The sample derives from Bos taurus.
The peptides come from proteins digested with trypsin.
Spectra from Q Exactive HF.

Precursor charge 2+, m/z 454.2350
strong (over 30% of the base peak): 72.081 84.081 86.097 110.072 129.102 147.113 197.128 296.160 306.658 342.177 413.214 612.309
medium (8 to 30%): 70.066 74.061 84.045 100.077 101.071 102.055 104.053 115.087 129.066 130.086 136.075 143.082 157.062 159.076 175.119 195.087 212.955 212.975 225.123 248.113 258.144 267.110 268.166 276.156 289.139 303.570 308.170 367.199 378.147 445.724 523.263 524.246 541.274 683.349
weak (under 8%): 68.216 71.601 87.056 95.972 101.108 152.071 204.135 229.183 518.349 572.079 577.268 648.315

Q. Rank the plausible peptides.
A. (-17.03)-QLAAQHEK [99%]

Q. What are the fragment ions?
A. 147.11 y1, 276.16 y2, 413.21 y3, 541.27 y4, 612.31 y5, 306.66 y5^2, 683.35 y6, 342.18 y6^2, 225.12 b2, 296.16 b3, 367.20 b4, 129.10 y1-H2O, 130.09 y1-NH3, 258.14 y2-H2O, 523.26 y4-H2O, 524.25 y4-NH3, 84.05 a1, 197.13 a2, 268.17 a3, 445.72 precursor-NH3^2, 115.09 int(AA-CO), 143.08 int(AA), 267.11 int(HE), 84.08 imm. K-NH3, 86.10 imm. L/I, 101.07 imm. Q, 101.11 imm. K, 102.06 imm. E, 110.07 imm. H

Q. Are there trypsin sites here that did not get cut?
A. None present.

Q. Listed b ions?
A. b2, b3 and b4.